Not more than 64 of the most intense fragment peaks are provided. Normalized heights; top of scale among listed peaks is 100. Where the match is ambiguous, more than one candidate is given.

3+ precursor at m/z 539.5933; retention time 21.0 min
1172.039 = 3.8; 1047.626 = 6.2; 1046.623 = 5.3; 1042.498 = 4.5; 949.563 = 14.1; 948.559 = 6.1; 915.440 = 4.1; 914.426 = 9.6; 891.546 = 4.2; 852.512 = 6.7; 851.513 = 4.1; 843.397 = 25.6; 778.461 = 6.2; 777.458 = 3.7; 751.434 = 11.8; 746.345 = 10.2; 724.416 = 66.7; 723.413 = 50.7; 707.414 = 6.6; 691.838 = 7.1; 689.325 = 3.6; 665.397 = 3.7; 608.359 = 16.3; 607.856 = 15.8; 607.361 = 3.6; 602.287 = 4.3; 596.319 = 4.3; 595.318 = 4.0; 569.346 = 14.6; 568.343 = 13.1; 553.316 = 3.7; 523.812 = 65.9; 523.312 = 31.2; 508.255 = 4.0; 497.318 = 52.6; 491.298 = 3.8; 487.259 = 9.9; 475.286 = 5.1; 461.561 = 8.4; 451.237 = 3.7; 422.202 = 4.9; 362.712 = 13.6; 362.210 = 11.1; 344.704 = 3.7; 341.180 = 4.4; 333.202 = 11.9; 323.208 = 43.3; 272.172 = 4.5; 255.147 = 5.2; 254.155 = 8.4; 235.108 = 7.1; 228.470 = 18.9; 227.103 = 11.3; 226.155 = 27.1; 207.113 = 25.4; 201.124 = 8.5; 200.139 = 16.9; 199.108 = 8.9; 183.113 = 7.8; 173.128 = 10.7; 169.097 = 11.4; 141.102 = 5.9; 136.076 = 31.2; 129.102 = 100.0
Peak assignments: Y immonium (136.076); a2 (207.113); b2 (235.108); y2-NH3 (255.147); y2 (272.172); y8++ (422.202); y13+++ (461.561); y4 (487.259); y5 (602.287); y6 (689.325); y13++ (691.838); y7 (746.345); y8 (843.397); y9 (914.426); y10 (1042.498)
Sequence: YAPDKQAPGSDSQPR (0.99)
Formula: C68H105N21O25
Monoisotopic mass: 1615.7590 Da
Error: -0.6 ppm
Backbone bonds with an ion: 9 of 14
Species: Homo sapiens
Order not shown by the fragments: Y1-A2, P3-K5, S12-Q13, P14-R15
Probably co-isolated: LSAKPAPPKPEPKPR [z=3] - b2 (201.124); y4 (497.318); b6 (568.343); b7 (665.397); y6 (723.413); y7 (851.513); y8 (948.559)

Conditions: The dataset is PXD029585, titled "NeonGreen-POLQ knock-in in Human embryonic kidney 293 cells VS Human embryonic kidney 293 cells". Derived from Homo sapiens. Pull-down of endogenously NeonGreen-tagged DNA polymerase theta (Polθ) from nuclear extracts of HEK-293T knock-in cells to identify its binding partners, compared with the same beads incubated in extracts of untagged parental HEK cells. The study addresses how Polθ repairs DNA double-strand breaks in mitosis and interacts with homologous recombination proteins; three independent experiments were analysed. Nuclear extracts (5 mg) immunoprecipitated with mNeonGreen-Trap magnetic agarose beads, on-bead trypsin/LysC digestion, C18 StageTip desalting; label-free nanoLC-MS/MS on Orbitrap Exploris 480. Sample conditions: strain: HEK-293T; material: nuclear extract; extract: mNeonGreen-Trap immunoprecipitation. The digest was prepared with trypsin. The mass spectrometer used was Orbitrap Exploris 480, with HCD as the fragmentation method.